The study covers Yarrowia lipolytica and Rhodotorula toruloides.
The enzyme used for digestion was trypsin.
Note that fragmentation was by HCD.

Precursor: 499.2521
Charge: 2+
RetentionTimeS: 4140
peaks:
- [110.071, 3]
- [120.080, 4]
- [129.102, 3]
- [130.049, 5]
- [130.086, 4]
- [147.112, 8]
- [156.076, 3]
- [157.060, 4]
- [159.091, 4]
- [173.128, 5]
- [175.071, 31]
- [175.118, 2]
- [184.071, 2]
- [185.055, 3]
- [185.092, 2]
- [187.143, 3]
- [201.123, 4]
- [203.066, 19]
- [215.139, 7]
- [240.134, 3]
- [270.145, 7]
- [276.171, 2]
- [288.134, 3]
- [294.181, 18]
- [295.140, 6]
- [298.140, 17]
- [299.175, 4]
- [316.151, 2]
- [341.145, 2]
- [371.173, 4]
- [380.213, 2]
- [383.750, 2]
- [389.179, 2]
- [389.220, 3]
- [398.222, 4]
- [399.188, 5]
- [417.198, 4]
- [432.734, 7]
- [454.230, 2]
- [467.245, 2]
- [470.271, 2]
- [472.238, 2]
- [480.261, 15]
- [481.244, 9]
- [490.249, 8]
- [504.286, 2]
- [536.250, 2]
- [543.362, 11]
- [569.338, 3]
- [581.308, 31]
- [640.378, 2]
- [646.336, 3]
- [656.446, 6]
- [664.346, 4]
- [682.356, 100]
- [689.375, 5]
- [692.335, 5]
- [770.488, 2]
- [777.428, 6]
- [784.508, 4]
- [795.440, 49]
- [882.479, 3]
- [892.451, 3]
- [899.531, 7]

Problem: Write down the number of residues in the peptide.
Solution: It has 8 residues.

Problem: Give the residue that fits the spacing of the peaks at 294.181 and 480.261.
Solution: The peaks are 186.080 apart, matching tryptophan (W) with residue mass 186.079.

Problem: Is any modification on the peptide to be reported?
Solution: No, there is none to report.

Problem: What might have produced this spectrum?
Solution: DSLTTWFK [0.99]

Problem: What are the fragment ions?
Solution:
120.080: imm. F
129.102: y1-H2O+
130.086: y1-NH3+
147.112: y1+
159.091: imm. W
173.128: internal SL-CO
175.071: a2+
185.055: b2-H2O+
187.143: internal LT-CO
201.123: internal SL
203.066: b2+
215.139: internal LT
276.171: y2-H2O+
288.134: internal TW
294.181: y2+
298.140: b3-H2O+
316.151: b3+
371.173: internal TTW-H2O
389.179: internal TTW
389.220: y6-H2O++
398.222: y6++
399.188: b4-H2O+
417.198: b4+
432.734: y7-H2O++
480.261: y3+
490.249: prec-H2O++
536.250: internal TTWF
581.308: y4+
664.346: y5-H2O+
682.356: y5+
777.428: y6-H2O+
795.440: y6+
882.479: y7+

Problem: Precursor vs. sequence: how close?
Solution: The mass error is -2.0 ppm, as the calculated m/z is 499.2531.

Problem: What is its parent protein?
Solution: Selenoprotein O (Rt10032_c06g2844, A0A511KEM5, Rhodotorula toruloides), residues 604 to 611; number of other genes with the same peptide: 2.